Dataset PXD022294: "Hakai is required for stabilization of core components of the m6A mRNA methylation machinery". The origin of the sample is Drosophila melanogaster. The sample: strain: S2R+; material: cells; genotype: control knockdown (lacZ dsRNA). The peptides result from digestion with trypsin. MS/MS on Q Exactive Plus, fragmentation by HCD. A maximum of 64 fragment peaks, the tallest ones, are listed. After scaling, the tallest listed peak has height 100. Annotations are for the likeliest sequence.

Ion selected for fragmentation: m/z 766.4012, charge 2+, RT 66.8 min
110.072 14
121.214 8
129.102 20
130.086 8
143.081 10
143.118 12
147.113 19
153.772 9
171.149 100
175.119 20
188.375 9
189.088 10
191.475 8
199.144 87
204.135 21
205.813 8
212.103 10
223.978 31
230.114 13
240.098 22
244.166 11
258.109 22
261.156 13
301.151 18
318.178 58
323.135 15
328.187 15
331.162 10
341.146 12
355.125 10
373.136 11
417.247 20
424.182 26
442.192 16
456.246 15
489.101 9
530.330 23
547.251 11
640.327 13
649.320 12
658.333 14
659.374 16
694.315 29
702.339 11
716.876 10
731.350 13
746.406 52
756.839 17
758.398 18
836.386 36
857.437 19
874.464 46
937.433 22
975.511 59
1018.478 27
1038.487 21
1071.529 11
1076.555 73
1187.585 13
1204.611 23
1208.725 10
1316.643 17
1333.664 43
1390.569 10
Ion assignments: 129.102 -> y1-H2O | 130.086 -> y1-NH3 | 147.113 -> y1 | 171.149 -> a2 | 199.144 -> b2 | 204.135 -> y2 | 212.103 -> QT-H2O internal | 230.114 -> QT internal | 258.109 -> Q[Deamidated]Q internal | 301.151 -> y3-NH3 | 318.178 -> y3 | 328.187 -> b3 | 331.162 -> QTT internal | 417.247 -> y4 | 456.246 -> b4 | 530.330 -> y5 | 640.327 -> b6-H2O | 659.374 -> y6 | 716.876 -> y13^2 | 746.406 -> y7 | 857.437 -> y8-NH3 | 874.464 -> y8 | 975.511 -> y9 | 1076.555 -> y10 | 1187.585 -> y11-NH3 | 1204.611 -> y11 | 1316.643 -> y12-NH3 | 1333.664 -> y12
Candidate: VVQ[Deamidated]QTTQSELVNGK (99%)
Mods: deamidation on Q3
Molecular formula: C64H110N18O25
Precursor mass error: -0.7 ppm
Backbone bonds with an ion: 13 of 13
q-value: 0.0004
Order not fixed by the main ion series: none